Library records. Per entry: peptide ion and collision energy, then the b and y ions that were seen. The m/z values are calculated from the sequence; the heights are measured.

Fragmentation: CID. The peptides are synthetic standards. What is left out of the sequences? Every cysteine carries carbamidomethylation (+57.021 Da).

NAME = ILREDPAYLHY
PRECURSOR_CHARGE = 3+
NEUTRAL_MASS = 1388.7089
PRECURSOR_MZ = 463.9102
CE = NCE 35
182.081, 32 [y1]
192.142, 1 [b3^2+]
227.175, 51 [b2]
256.663, 2 [b4^2+]
298.147, 156 [y4^2+]
314.177, 583 [b5^2+]
319.140, 56 [y2]
333.666, 8 [y5^2+]
362.703, 410 [b6^2+]
382.192, 460 [y6^2+]
383.277, 144 [b3]
398.222, 865 [b7^2+]
432.224, 252 [y3]
439.706, 16 [y7^2+]
479.753, 152 [b8^2+]
504.227, 3 [y8^2+]
512.319, 18 [b4]
536.295, 6 [b9^2+]
582.278, 368 [y9^2+]
595.287, 999 [y4]
627.346, 276 [b5]
638.820, 280 [y10^2+]
666.325, 107 [y5]
724.399, 54 [b6]
763.377, 265 [y6]
795.436, 102 [b7]
878.404, 4 [y7]
958.499, 5 [b8]
1071.583, 3 [b9]

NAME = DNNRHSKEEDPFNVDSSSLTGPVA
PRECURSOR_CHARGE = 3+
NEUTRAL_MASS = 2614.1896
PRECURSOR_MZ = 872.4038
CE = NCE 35
286.176, 51 [y3]
319.144, 3 [b5^2+]
343.198, 68 [y4]
344.120, 11 [b3]
362.660, 2 [b6^2+]
426.707, 27 [b7^2+]
444.245, 82 [y5]
491.228, 17 [b8^2+]
500.221, 29 [b4]
555.750, 72 [b9^2+]
557.329, 20 [y6]
613.263, 404 [b10^2+]
637.280, 50 [b5]
644.361, 50 [y7]
661.790, 21 [b11^2+]
724.312, 48 [b6]
731.393, 40 [y8]
735.324, 112 [b12^2+]
792.345, 167 [b13^2+]
818.425, 195 [y9]
841.880, 222 [b14^2+]
899.393, 277 [b15^2+]
933.452, 70 [y10]
946.450, 40 [y18^2+]
981.450, 19 [b8]
986.425, 84 [b17^2+]
989.966, 15 [y19^2+]
1029.941, 70 [b18^2+]
1032.521, 50 [y11]
1058.495, 24 [y20^2+]
1086.483, 658 [b19^2+]
1110.492, 80 [b9]
1137.007, 867 [b20^2+]
1146.564, 50 [y12]
1165.518, 999 [b21^2+]
1193.567, 12 [y22^2+]
1214.044, 29 [b22^2+]
1225.519, 67 [b10]
1250.589, 8 [y23^2+]
1263.578, 9 [b23^2+]
1293.632, 3 [y13]
1322.572, 5 [b11]
1390.685, 67 [y14]
1469.640, 7 [b12]
1505.712, 10 [y15]
1583.683, 3 [b13]
1634.754, 2 [y16]

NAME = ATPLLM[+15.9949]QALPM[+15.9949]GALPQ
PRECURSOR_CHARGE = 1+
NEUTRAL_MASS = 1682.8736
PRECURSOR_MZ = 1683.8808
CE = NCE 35
632.307, 2 [y6]
643.348, 1 [b6]
729.360, 403 [y7]
771.407, 7 [b7]
842.444, 75 [y8]
913.481, 6 [y9]
955.528, 157 [b9]
1041.540, 9 [y10]
1052.581, 10 [b10]
1188.575, 13 [y11]
1199.616, 36 [b11]
1256.638, 30 [b12]
1301.659, 15 [y12]
1327.675, 163 [b13]
1414.743, 2 [y13]
1440.759, 999 [b14]
1511.796, 100 [y14]
1537.812, 31 [b15]
1612.844, 2 [y15]

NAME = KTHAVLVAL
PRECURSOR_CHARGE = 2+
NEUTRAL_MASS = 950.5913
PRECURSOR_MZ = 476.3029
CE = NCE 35
132.102, 1 [y1]
203.139, 213 [y2]
230.150, 9 [b2]
269.161, 2 [b5^2+]
302.207, 40 [y3]
325.703, 21 [b6^2+]
367.209, 49 [b3]
375.237, 241 [b7^2+]
410.756, 999 [b8^2+]
412.255, 23 [y8^2+]
415.292, 112 [y4]
438.246, 50 [b4]
514.360, 32 [y5]
537.314, 186 [b5]
585.397, 20 [y6]
650.398, 111 [b6]
722.456, 43 [y7]
749.467, 409 [b7]
820.504, 112 [b8]
823.504, 5 [y8]